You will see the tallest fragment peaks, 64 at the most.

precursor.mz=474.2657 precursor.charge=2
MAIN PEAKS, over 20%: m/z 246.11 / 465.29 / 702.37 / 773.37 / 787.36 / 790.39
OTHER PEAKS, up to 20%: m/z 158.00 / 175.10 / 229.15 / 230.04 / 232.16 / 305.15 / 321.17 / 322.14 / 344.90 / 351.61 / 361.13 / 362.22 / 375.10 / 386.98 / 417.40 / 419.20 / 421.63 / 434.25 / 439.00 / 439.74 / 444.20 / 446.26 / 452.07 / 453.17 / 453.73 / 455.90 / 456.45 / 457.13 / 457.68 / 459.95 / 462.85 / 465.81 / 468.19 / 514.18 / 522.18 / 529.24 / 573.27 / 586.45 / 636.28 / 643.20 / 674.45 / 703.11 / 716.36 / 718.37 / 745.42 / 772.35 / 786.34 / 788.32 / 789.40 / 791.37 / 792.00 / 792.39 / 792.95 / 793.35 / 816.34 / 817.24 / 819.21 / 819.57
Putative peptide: (tmtpro)-GGPGEAR, almost certain, 98%
Mods: a TMTpro tag on the N-terminus; Calculated mass: 946.5157 Da; Error: +1.2 ppm; Intensity explained: 49%; Protein: 5-carboxymethyl-2-hydroxymuconate semialdehyde dehydrogenase (KY5_2590c, A0A291Q7U1); Order taken from the database: P3-G4
Fragment assignments: 158.00 y1-NH3+, 175.10 y1+, 229.15 y2-NH3+, 246.11 y2+, 362.22 b1+, 419.20 b2+, 465.29 parent-H2O++, 573.27 b4+, 702.37 b5+, 773.37 b6+

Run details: Biological source: Streptomyces formicae. Experimental condition: material: whole-cell biomass; medium: SFM agar; time: 5 days growth. Proteolysis was carried out with trypsin. Instrument = Orbitrap Eclipse; fragmentation = CID. Fragments were measured at unit resolution, so match them within 0.5 m/z.